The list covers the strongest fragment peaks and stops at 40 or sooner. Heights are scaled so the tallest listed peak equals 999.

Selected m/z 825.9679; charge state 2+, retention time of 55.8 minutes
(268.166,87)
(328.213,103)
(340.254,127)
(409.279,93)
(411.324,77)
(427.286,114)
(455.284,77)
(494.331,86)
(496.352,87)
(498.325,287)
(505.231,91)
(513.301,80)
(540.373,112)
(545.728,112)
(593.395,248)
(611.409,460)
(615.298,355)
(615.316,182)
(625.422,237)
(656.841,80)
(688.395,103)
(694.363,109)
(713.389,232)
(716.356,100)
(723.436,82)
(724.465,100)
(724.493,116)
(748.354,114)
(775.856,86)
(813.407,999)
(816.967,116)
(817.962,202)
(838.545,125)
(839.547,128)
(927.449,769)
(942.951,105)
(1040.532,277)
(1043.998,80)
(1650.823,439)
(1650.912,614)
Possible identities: {"LILVTAINPTPAGE(cam)GK": "35%"}
Annotated peaks: b3+ 340.254, b5+ 540.373, b6-H2O+ 593.395, b6+ 611.409, y7+ 716.356, b7+ 724.493, y8+ 813.407, prec-H2O++ 816.967, y9+ 927.449, y10+ 1040.532

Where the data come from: Protease: trypsin.